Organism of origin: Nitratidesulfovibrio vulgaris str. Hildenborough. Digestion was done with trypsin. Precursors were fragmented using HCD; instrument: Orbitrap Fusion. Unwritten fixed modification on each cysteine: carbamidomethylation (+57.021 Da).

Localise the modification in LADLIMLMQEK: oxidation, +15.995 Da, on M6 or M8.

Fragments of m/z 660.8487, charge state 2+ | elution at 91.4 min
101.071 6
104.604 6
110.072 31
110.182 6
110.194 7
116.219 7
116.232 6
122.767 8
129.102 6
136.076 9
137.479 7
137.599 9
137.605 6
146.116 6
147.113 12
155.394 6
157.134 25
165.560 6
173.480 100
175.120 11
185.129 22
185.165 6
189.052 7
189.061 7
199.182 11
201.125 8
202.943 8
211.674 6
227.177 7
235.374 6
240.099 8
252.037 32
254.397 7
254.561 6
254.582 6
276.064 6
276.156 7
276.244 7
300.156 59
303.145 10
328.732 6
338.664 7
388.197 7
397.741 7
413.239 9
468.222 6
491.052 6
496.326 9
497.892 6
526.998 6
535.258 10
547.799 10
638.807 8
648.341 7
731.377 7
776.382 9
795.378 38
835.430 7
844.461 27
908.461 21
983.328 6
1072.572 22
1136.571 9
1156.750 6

LADLIM(+15.99)LMQEK, modified at M6. When tested against y4 at 535.258 and y5 at 648.341, the placement at M6 holds and the placement at M8 does not.

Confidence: 0.98
Labelled peaks: 147.113 -> y1 +K | 276.156 -> y2 +E | 535.258 -> y4 +MQ | 648.341 -> y5 +L | 795.378 -> y6 +M(+15.99) | 908.461 -> y7 +I | 1136.571 -> y9 +DL | 185.129 -> b2 +LA | 300.156 -> b3 +D | 413.239 -> b4 +L | 129.102 -> y1-H2O | 731.377 -> y6-CH4SO | 844.461 -> y7-CH4SO | 1072.572 -> y9-CH4SO | 157.134 -> a2 | 101.071 -> imm. Q